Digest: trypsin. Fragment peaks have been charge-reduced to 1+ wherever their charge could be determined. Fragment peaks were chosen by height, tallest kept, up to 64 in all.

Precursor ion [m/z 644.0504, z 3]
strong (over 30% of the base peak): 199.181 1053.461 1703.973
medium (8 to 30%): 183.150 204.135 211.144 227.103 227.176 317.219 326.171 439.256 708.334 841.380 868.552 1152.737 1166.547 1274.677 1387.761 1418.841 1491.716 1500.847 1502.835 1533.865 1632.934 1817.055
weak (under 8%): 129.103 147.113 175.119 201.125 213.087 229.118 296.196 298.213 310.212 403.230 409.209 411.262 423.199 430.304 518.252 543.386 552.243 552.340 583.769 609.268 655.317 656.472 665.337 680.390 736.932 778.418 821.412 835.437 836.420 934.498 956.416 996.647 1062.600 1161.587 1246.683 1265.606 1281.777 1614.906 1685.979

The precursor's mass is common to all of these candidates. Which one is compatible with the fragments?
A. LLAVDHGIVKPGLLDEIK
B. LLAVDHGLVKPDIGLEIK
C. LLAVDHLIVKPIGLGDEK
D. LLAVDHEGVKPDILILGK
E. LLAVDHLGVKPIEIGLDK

Best fit: D
The number of matched b and y ions is 9 for A, 9 for B, 9 for C, 24 for D and 9 for E.

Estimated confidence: near certain, 99%
Assignments: {"y1": 147.113, "y2": 204.135, "y3": 317.219, "y4": 430.304, "y5": 543.386, "y6": 656.472, "y8": 868.552, "y9": 996.647, "y11": 1152.737, "y12": 1281.777, "y13": 1418.841, "y14": 1533.865, "y15": 1632.934, "y16": 1703.973, "y17": 1817.055, "b2": 227.176, "b3": 298.213, "b7": 778.418, "b8": 835.437, "b9": 934.498, "b10": 1062.600, "b12": 1274.677, "b13": 1387.761, "b14": 1500.847, "y1-H2O": 129.103, "a2": 199.181, "a12": 1246.683, "DI-CO internal": 201.125, "PD internal": 213.087, "DI internal": 229.118, "PDI internal": 326.171, "AVDH internal": 423.199, "PDIL internal": 439.256, "PDILI internal": 552.340}